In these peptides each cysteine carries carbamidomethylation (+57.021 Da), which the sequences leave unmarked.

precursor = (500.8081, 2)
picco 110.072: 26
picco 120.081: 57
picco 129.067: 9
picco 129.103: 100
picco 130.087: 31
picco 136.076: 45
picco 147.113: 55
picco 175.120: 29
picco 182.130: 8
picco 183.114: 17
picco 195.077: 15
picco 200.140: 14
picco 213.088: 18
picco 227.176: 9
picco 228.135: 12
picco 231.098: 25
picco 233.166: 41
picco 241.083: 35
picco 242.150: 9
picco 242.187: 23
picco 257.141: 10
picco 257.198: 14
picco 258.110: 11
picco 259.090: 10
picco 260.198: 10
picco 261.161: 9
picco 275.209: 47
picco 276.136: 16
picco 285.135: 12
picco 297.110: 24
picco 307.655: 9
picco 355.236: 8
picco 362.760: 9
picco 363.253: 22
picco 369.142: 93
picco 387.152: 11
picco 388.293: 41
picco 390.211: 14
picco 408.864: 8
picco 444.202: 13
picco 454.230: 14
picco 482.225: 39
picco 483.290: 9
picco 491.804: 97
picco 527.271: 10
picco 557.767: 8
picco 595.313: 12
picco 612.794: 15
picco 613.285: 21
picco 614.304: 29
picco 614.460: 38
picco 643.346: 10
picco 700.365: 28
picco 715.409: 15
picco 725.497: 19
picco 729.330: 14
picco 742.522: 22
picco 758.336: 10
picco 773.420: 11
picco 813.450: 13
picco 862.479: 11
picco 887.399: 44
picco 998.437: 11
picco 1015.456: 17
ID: Q(deam)EQLLLKK
Probability correct: 99%
Formula: C45H81N11O14
Calculated mass: 999.5964 Da
Precursor mass error: +5.2 ppm
Cleavages seen: 5 of 7
Protein: Signal transducer and activator of transcription 1-alpha/beta (STAT1, P42224)
Protein positions: 194-201
Ions assigned:
129.103  y1-H2O
130.087  y1-NH3
147.113  y1
227.176  LL internal
231.098  a2
241.083  b2-H2O
242.150  QL internal
242.187  LK internal
257.198  y2-H2O
258.110  EQ internal
259.090  b2
275.209  y2
355.236  QLL internal
363.253  y6-NH3 2+
369.142  b3-H2O
387.152  b3
388.293  y3
482.225  b4-H2O
491.804  parent-H2O 2+
595.313  b5-H2O
614.460  y5
725.497  y6-NH3
742.522  y6

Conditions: The sample was sourced from Homo sapiens. Proteolysis: trypsin. Fragmentation was carried out by HCD.